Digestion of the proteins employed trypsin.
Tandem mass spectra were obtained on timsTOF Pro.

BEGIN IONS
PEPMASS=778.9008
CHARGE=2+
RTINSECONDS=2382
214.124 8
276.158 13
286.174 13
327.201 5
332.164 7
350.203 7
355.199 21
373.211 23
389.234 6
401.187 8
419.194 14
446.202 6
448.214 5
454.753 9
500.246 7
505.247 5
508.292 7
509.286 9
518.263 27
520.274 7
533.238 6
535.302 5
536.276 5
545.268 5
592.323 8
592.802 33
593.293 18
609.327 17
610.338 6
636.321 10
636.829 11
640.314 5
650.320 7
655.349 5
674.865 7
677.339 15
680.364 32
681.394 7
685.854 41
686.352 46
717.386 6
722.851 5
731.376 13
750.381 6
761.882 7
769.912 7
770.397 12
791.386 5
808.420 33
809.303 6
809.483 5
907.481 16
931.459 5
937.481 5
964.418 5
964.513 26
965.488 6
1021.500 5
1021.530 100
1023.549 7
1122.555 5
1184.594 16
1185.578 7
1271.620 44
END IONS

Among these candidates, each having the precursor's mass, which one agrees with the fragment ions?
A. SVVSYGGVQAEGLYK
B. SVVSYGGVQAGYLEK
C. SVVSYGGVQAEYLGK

It's B: SVVSYGGVQAGYLEK. Looking at matched b and y ions, we get 16 for A, 18 for B and 16 for C.

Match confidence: high
Assignments: y2 (276.16), y3 (389.23), y5 (609.33), y6 (680.36), y7 (808.42), y8 (907.48), y9 (964.51), y10 (1021.53), y11 (1184.59), y11(2+) (592.80), y12 (1271.62), y12(2+) (636.32), y13(2+) (685.85), b3 (286.17), b4 (373.21), b5 (536.28), b6 (593.29), b7 (650.32), y7-NH3 (791.39), y13-NH3(2+) (677.34), b4-H2O (355.20), b5-H2O (518.26), b8-H2O (731.38), b10-NH3 (931.46), parent-NH3(2+) (770.40), y13(2+) isotope (686.35)